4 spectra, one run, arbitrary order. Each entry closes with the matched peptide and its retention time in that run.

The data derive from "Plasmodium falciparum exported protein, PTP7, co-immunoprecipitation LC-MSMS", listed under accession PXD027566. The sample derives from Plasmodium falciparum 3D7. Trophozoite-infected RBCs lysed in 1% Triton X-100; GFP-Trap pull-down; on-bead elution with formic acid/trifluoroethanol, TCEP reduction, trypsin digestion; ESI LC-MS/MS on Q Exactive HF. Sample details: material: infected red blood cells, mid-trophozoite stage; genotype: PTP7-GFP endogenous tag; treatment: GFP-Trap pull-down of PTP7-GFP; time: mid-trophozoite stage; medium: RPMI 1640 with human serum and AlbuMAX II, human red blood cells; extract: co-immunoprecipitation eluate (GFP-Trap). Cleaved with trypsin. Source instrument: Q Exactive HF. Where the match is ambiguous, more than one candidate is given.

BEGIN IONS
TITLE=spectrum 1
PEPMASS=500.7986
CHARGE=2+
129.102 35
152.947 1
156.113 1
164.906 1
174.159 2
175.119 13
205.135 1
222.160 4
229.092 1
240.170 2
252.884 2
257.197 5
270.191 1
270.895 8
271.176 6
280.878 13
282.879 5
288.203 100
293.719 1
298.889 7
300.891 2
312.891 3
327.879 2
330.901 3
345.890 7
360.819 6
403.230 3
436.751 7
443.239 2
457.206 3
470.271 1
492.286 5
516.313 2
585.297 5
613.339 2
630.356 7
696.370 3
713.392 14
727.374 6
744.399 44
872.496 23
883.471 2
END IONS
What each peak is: 175.119 [y1] | 288.203 [y2] | 403.230 [y3] | 516.313 [y4] | 630.356 [y5] | 744.399 [y6] | 872.496 [y7] | 436.751 [y7++] | 257.197 [b2] | 713.392 [b6] | 270.191 [y2-H2O] | 271.176 [y2-NH3] | 727.374 [y6-NH3] | 240.170 [b2-NH3] | 696.370 [b6-NH3] | 492.286 [p-NH3++] | 229.092 [internal NN] | 457.206 [internal NNID] | 470.271 [internal KNNI]
Candidate sequences:
1) KKNNIDLR (high)
Recorded at 17.3 min

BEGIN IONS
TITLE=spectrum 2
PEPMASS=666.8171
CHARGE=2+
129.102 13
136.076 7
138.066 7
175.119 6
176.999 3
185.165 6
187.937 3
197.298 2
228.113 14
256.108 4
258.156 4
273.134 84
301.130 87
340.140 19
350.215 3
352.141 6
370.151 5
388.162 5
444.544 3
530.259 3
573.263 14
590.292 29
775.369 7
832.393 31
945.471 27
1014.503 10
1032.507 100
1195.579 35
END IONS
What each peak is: 175.119 [y1] | 590.292 [y6] | 775.369 [y8] | 832.393 [y9] | 945.471 [y10] | 1032.507 [y11] | 1195.579 [y12] | 301.130 [b2] | 388.162 [b3] | 573.263 [y6-NH3] | 1014.503 [y11-H2O] | 370.151 [b3-H2O] | 273.134 [a2] | 136.076 [imm. Y]
Candidate sequences:
1) HYSLGGQPSSSGR (high)
Recorded at 20.1 min

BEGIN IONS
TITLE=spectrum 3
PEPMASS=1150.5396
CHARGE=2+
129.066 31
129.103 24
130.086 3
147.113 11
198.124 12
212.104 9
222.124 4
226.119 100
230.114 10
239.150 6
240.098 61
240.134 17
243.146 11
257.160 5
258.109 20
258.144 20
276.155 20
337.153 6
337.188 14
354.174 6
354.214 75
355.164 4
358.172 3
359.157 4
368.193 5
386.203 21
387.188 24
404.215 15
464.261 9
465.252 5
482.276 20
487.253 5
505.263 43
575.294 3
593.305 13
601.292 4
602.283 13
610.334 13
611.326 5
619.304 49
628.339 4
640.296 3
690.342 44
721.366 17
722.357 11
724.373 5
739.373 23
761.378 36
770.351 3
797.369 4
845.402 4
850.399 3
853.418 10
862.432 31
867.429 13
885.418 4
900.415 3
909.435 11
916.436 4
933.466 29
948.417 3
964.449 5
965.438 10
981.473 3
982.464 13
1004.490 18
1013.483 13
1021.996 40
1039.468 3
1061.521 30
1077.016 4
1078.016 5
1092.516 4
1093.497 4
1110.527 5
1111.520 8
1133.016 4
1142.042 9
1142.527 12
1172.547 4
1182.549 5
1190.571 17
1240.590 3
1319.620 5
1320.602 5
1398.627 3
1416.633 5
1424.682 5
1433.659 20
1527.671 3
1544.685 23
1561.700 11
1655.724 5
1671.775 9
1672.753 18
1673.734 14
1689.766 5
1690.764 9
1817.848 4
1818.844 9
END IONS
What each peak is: 147.113 [y1] | 276.155 [y2] | 404.215 [y3] | 505.263 [y4] | 619.304 [y5] | 690.342 [y6] | 761.378 [y7] | 862.432 [y8] | 933.466 [y9] | 1004.490 [y10] | 1061.521 [y11] | 1190.571 [y12] | 1319.620 [y13] | 1433.659 [y14] | 1561.700 [y15] | 1689.766 [y16] | 845.402 [y16++] | 1817.848 [y17] | 909.435 [y17++] | 1021.996 [y19++] | 258.109 [b2] | 355.164 [b3] | 611.326 [b5] | 739.373 [b6] | 867.429 [b7] | 981.473 [b8] | 1110.527 [b9] | 770.351 [b14++] | 129.103 [y1-H2O] | 130.086 [y1-NH3] | 258.144 [y2-H2O] | 386.203 [y3-H2O] | 387.188 [y3-NH3] | 487.253 [y4-H2O] | 601.292 [y5-H2O] | 602.283 [y5-NH3] | 916.436 [y9-NH3] | 1172.547 [y12-H2O] | 1416.633 [y14-NH3] | 1544.685 [y15-NH3] | 1671.775 [y16-H2O] | 1672.753 [y16-NH3] | 900.415 [y17-H2O++] | 1013.483 [y19-NH3++] | 1077.016 [y20-H2O++] | 240.098 [b2-H2O] | 337.153 [b3-H2O] | 593.305 [b5-H2O] | 721.366 [b6-H2O] | 722.357 [b6-NH3] | 850.399 [b7-NH3] | 964.449 [b8-NH3] | 1092.516 [b9-H2O] | 1093.497 [b9-NH3] | 797.369 [b15-NH3++] | 230.114 [a2] | 1142.042 [p-NH3++] | 129.066 [internal GA] | 198.124 [internal QP-CO] | 226.119 [internal QP] | 257.160 [internal QK] | 354.214 [internal PQK] | 358.172 [internal TAAN] | 359.157 [internal TQE] | 482.276 [internal QPQK] | 610.334 [internal PQKQQ] | 724.373 [internal PQKQQN] | 1690.764 [y16 isotope]
Candidate sequences:
1) [Acetyl]-SQPQKQQNEEGAATAANTQEK (high)
Recorded at 20.1 min

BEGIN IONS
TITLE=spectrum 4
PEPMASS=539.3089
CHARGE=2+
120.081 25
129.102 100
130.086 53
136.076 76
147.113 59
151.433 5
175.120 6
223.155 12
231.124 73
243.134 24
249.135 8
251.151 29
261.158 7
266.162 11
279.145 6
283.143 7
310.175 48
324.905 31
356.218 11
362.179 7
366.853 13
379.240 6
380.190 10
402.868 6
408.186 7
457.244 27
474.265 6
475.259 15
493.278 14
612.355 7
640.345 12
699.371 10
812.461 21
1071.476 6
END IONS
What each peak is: 147.113 [y1] | 310.175 [y2] | 457.244 [y3] | 699.371 [y5] | 812.461 [y6] | 475.259 [y7++] | 266.162 [b2] | 379.240 [b3] | 129.102 [y1-H2O] | 130.086 [y1-NH3] | 249.135 [b2-NH3] | 223.155 [internal HL-CO] | 243.134 [internal LE] | 251.151 [internal HL] | 261.158 [internal IF] | 356.218 [internal LEI] | 380.190 [internal HLE] | 493.278 [internal HLEI] | 120.081 [imm. F] | 136.076 [imm. Y]
Candidate sequences:
1) KHLEIFYK (high)
Recorded at 24.1 min